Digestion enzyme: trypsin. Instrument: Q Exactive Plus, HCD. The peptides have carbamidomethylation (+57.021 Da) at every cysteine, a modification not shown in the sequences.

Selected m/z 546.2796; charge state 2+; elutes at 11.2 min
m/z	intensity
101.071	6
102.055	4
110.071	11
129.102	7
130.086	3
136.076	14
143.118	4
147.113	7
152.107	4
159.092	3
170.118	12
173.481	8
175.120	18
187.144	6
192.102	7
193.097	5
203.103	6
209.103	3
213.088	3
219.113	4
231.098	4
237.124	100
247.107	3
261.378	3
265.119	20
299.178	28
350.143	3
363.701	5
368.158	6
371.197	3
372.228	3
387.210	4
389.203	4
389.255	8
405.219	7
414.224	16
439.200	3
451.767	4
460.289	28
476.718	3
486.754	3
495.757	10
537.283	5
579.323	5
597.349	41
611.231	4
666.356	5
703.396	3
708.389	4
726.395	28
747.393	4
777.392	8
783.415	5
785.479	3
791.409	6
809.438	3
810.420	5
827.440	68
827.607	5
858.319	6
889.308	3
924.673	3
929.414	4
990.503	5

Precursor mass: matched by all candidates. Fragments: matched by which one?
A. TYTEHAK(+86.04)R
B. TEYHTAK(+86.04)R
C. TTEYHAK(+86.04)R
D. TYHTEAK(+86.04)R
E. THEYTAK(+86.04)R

A, i.e. TYTEHAK(+86.04)R. Matching b and y ions: 12 for A, 6 for B, 8 for C, 8 for D and 6 for E.

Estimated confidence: good
Ions assigned:
| m/z | ion |
|---|---|
| 102.055 | E immonium |
| 110.071 | H immonium |
| 136.076 | Y immonium |
| 175.120 | y_1 |
| 203.103 | TE-CO internal |
| 209.103 | HA internal |
| 213.088 | TE-H2O internal |
| 231.098 | TE internal |
| 237.124 | a_2 |
| 247.107 | b_2-H2O |
| 265.119 | b_2 |
| 299.178 | y_4 2+ |
| 363.701 | y_5 2+ |
| 368.158 | TEH internal |
| 372.228 | y_2-NH3 |
| 389.255 | y_2 |
| 405.219 | y_6-H2O 2+ |
| 414.224 | y_6 2+ |
| 460.289 | y_3 |
| 486.754 | y_7-H2O 2+ |
| 495.757 | y_7 2+ |
| 597.349 | y_4 |
| 708.389 | y_5-H2O |
| 726.395 | y_5 |
| 809.438 | y_6-H2O |
| 810.420 | y_6-NH3 |
| 827.440 | y_6 |
| 990.503 | y_7 |